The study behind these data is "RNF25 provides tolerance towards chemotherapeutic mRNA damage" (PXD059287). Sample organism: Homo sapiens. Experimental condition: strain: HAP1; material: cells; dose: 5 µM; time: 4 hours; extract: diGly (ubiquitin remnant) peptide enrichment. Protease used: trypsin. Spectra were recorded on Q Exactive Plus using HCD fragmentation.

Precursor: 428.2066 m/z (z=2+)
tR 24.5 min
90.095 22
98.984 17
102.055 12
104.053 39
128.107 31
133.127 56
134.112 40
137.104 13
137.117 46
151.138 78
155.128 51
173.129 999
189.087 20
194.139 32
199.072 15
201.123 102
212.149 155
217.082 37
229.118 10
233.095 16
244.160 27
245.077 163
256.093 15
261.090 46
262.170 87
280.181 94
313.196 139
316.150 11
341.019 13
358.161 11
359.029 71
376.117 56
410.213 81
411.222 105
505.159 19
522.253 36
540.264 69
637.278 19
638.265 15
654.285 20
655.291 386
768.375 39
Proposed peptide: SLDEMEK(+4) (near certain, 99%)
Modifications: a SILAC label on K7; Precursor error: -0.8 ppm; Matched intensity: 77%; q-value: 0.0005
Fragment matches: 151.138 y1, 280.181 y2, 411.222 y3, 540.264 y4, 655.291 y5, 768.375 y6, 201.123 b2, 316.150 b3, 133.127 y1-H2O, 134.112 y1-NH3, 262.170 y2-H2O, 522.253 y4-H2O, 637.278 y5-H2O, 638.265 y5-NH3, 173.129 a2, 217.082 int(DE-CO), 229.118 int(LD), 233.095 int(EM-CO), 245.077 int(DE), 261.090 int(EM), 358.161 int(LDE), 376.117 int(DEM), 505.159 int(DEME), 102.055 imm E, 104.053 imm M